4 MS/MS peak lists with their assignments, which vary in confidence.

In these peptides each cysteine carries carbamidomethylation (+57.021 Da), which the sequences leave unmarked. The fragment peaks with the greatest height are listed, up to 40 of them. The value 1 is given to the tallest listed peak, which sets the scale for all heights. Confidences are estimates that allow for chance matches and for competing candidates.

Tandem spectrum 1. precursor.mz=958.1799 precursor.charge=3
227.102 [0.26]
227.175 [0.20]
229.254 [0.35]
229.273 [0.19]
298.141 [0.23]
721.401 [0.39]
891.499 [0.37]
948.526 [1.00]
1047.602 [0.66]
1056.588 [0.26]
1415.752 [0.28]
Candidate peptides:
1. LLEPVYLVEIQCPEAAVGGIYGVLNR (good)
Elemental formula: C131H210N32O38S
Error: -0.9 ppm
Intensity explained: 87%
Peak labels:
mz,ion
721.401,y6
891.499,y8
948.526,y9
1047.602,y10
1415.752,y14
227.175,b2
1056.588,b9
227.102,int(EP)
298.141,int(PEA)

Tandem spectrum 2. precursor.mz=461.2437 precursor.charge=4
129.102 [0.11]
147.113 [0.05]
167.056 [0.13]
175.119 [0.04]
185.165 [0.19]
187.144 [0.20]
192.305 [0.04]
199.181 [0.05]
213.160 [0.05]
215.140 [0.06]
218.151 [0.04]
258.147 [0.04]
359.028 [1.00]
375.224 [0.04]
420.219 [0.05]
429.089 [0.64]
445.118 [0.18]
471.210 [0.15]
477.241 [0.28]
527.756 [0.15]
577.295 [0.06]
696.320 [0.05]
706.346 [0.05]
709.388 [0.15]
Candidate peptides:
1. MDKSQVHDIVLVGGSTR (good)
Elemental formula: C77H132N24O26S
Error: -0.5 ppm
Intensity explained: 18%
Peak labels:
mz,ion
175.119,y1
420.219,y4
477.241,y5
471.210,b8^2
527.756,b9^2

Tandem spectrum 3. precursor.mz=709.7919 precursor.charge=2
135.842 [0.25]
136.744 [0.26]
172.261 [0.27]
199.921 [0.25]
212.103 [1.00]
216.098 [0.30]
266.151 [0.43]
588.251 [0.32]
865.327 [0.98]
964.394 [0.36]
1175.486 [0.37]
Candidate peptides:
1. NEPNVSY(ph)ICSR (good)
Elemental formula: C55H88N17O23PS
Error: -0.3 ppm
Intensity explained: 70%
Peak labels:
mz,ion
865.327,y6
964.394,y7
1175.486,y9
588.251,y9^2
216.098,a2
212.103,int(PN)

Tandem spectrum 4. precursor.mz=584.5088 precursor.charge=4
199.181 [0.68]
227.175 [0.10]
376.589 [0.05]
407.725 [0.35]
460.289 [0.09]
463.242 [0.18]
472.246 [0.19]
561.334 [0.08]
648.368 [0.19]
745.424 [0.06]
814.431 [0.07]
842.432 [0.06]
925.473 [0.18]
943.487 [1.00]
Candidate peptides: unassigned

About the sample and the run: The sample was sourced from Caenorhabditis elegans. Cleaved with trypsin. The peptide ions were fragmented by HCD; the mass spectrometer was Q Exactive HF.